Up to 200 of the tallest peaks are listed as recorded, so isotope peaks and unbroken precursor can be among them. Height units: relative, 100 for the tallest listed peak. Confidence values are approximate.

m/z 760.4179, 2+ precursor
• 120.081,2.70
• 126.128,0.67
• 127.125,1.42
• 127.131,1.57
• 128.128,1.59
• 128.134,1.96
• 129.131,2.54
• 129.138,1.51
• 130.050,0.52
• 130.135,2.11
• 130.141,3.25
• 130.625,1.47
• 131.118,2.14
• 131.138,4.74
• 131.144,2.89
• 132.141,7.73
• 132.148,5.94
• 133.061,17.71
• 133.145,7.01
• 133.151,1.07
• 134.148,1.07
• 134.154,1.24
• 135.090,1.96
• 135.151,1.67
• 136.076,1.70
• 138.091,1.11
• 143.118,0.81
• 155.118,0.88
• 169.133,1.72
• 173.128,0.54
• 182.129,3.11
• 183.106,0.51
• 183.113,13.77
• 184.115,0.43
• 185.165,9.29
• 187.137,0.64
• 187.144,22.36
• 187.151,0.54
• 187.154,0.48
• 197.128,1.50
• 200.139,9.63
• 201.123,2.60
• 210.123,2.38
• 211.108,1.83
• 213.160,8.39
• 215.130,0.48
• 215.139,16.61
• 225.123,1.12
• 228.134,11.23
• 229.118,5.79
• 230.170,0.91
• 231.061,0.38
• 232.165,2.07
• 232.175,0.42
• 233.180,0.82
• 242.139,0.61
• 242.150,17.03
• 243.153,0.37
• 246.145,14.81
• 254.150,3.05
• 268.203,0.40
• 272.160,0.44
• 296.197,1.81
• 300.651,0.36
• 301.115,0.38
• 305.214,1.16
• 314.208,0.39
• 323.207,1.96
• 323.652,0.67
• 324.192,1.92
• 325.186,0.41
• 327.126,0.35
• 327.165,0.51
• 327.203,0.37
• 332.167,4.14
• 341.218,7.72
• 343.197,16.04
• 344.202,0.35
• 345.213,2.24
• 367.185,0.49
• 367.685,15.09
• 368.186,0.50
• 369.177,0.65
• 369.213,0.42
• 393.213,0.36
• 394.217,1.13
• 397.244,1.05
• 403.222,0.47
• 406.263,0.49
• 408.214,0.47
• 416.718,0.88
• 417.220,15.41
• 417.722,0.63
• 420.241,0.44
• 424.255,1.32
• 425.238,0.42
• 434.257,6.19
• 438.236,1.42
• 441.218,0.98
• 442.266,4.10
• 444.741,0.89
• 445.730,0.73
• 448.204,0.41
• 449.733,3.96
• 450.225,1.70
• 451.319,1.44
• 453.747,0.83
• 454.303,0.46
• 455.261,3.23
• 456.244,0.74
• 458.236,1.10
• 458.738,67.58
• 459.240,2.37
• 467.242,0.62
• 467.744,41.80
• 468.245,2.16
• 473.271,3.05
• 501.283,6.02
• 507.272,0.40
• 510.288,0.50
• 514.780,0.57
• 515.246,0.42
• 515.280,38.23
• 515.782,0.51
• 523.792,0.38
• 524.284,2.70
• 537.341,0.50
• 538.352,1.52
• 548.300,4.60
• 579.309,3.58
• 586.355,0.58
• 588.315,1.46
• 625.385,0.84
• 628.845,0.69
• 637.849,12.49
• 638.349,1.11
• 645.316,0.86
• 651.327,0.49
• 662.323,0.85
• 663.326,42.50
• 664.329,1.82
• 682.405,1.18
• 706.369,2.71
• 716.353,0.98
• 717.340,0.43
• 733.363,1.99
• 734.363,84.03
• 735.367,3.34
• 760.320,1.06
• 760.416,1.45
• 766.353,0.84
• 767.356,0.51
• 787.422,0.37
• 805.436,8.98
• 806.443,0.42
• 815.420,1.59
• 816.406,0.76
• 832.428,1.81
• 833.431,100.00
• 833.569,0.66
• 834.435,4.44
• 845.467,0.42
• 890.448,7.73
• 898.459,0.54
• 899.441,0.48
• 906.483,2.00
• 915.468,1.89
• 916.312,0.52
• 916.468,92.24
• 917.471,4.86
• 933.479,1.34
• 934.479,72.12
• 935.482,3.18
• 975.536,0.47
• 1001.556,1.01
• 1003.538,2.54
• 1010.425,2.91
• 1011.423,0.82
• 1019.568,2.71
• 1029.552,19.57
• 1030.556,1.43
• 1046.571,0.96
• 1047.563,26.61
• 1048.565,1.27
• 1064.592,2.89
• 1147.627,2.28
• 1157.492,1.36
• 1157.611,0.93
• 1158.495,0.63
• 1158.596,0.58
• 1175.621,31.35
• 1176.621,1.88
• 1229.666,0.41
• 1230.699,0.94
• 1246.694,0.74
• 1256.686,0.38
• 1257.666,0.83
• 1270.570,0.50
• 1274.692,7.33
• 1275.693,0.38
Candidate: [+304.2071]-ENDAVTIQVLN
Chance of being right: 0.99
Chemical formula: C59[13C]7H111N15[15N]2O23
Monoisotopic mass: 1518.8214 Da
Intensity explained: 69%
From protein: Vacuolar protein sorting-associated protein 35 (Vps35, Q9EQH3)
Specificity: one end was not made by the enzyme
Residues the ladder does not order: L10-N11
Annotated peaks: 126.13 tag reporter; 127.13 tag reporter; 127.13 tag reporter; 128.13 tag reporter; 128.13 tag reporter; 129.13 tag reporter; 129.14 tag reporter; 130.14 tag reporter; 130.14 tag reporter; 131.14 tag reporter; 131.14 tag reporter; 132.14 tag reporter; 132.15 tag reporter; 133.15 tag reporter; 133.15 tag reporter; 134.15 tag reporter; 134.15 tag reporter; 135.15 tag reporter; 173.13 int VT-CO; 183.11 int VT-H2O; 184.12 int VT-H2O isotope; 185.17 int VL-CO; 187.14 int TI-CO; 197.13 int TI-H2O; 201.12 int VT; 213.16 int VL; 215.14 int TI; 228.13 y_2-H2O; 229.12 y_2-NH3; 242.15 int IQ; 243.15 int IQ isotope; 246.15 y_2; 254.15 int AVT-H2O; 272.16 int AVT; 296.20 int VTI-H2O; 301.12 int NDA; 305.21 whole tag; 314.21 int VTI; 325.19 int TIQ-H2O; 327.20 y_3-H2O; 341.22 int IQV; 343.20 int TIQ; 344.20 int TIQ isotope; 345.21 y_3; 406.26 a_1; 434.26 b_1; 442.27 int VTIQ; 454.30 int IQVL; 455.26 y_4-H2O; 456.24 y_4-NH3; 473.27 y_4; 548.30 b_2; 586.36 y_5; 645.32 b_3-H2O; 663.33 b_3; 664.33 b_3 isotope; 706.37 a_4; 716.35 b_4-H2O; 717.34 b_4-NH3; 734.36 b_4; 735.37 b_4 isotope; 760.42 parent++; 805.44 a_5; 806.44 a_5 isotope; 815.42 b_5-H2O; 816.41 b_5-NH3; 833.43 b_5; 834.44 b_5 isotope; 906.48 a_6; 916.47 b_6-H2O; 917.47 b_6-H2O isotope; 934.48 b_6; 935.48 b_6 isotope; 1019.57 a_7; 1029.55 b_7-H2O; 1030.56 b_7-H2O isotope; 1047.56 b_7; 1048.57 b_7 isotope; 1147.63 a_8; 1157.61 b_8-H2O; 1158.60 b_8-NH3; 1175.62 b_8; 1176.62 b_8 isotope; 1246.69 a_9; 1256.69 b_9-H2O; 1257.67 b_9-NH3; 1274.69 b_9; 1275.69 b_9 isotope

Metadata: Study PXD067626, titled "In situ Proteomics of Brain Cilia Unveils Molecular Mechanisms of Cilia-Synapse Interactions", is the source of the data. The biological source of the sample is Mus musculus. Sample details: extract: streptavidin-enriched biotinylated proteins; fraction: fraction 2. The proteins had been digested by trypsin. Fragmentation by HCD.